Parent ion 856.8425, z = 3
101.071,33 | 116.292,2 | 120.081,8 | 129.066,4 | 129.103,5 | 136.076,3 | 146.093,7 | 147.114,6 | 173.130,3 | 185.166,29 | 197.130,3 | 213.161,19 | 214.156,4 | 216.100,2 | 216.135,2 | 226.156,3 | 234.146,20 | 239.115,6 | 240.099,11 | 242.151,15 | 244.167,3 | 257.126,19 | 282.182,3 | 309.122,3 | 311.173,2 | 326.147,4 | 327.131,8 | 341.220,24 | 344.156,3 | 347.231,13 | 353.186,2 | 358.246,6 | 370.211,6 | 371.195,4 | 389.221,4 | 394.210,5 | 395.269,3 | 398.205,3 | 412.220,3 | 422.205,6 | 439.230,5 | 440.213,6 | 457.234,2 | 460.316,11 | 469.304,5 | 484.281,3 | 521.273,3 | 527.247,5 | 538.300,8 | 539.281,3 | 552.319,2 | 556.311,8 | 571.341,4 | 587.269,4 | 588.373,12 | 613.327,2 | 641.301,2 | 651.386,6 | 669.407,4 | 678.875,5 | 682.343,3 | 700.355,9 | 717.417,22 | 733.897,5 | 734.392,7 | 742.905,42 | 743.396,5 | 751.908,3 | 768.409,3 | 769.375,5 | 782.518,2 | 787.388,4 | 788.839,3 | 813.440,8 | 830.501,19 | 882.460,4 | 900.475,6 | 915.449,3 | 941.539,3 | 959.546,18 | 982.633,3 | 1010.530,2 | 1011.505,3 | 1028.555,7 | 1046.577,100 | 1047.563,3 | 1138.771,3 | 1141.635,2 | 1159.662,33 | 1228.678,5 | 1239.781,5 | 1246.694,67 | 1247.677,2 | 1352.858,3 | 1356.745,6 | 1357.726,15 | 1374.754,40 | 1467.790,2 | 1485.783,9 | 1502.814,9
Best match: QLFIGSEGTIGIITGVSILTVPKPK, 90%
Formula: C119H202N28O34
Calculated mass: 2567.4938 Da
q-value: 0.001
Taxon: Saccharomyces cerevisiae
Neutral mass: 2567.506 Da
Annotation:
| m/z | ion |
|---|---|
| 101.071 | a1 |
| 120.081 | immonium F |
| 129.103 | y1-18 |
| 147.114 | y1 |
| 214.156 | a2 |
| 226.156 | y2-18 |
| 242.151 | b2 |
| 244.167 | y2 |
| 389.221 | b3 |
| 782.518 | y7 |
| 982.633 | y9 |
| 1028.555 | b10-18 |
| 1239.781 | y12 |
| 1352.858 | y13 |

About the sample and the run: Organism: Saccharomyces cerevisiae. Conditions of this sample: material: mitochondria; genotype: wild type; method: Orbitrap Exploris 480, DDA positive mode. Digestion of the proteins employed trypsin. The spectra were recorded with HCD fragmentation.